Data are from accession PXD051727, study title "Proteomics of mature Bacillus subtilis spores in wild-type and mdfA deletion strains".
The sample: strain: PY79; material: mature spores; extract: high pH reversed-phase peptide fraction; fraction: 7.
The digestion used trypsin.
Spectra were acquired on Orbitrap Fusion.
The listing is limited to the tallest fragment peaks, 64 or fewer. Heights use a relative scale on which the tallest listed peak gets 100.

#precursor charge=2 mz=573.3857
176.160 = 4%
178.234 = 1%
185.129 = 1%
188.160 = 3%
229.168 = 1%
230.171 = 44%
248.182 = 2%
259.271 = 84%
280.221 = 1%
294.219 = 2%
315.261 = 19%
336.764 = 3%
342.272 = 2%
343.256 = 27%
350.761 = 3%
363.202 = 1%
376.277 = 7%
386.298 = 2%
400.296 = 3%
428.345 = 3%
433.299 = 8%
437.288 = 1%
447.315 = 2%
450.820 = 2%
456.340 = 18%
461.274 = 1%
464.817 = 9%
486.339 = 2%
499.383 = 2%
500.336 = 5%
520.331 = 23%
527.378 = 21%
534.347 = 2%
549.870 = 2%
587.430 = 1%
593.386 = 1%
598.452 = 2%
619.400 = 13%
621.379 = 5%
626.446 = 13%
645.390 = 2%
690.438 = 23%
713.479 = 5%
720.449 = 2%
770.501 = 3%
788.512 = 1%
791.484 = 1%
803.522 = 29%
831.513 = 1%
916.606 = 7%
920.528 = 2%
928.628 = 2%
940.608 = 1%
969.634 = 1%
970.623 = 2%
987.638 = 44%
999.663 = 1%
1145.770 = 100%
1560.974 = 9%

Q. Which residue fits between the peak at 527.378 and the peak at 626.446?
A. For a gap of 99.068, the match is valine (V), with residue mass 99.068.

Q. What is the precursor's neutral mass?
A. 1144.757 Da. Working: subtract the proton mass 1.00728 from the m/z, then multiply by 2.

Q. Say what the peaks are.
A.
- y1, 376.277
- y2, 433.299
- y3, 520.331
- y4, 619.400
- y5, 690.438
- y6, 803.522
- b1, 343.256
- b2, 456.340
- b3, 527.378
- b4, 626.446
- b5, 713.479
- b6, 770.501
- a1, 315.261
- a2, 428.345
- a3, 499.383
- a4, 598.452
- precursor, 1145.770
- intact tag, 230.171

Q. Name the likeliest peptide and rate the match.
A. [TMT6plex]-IIAVSGK[TMT6plex] [99%]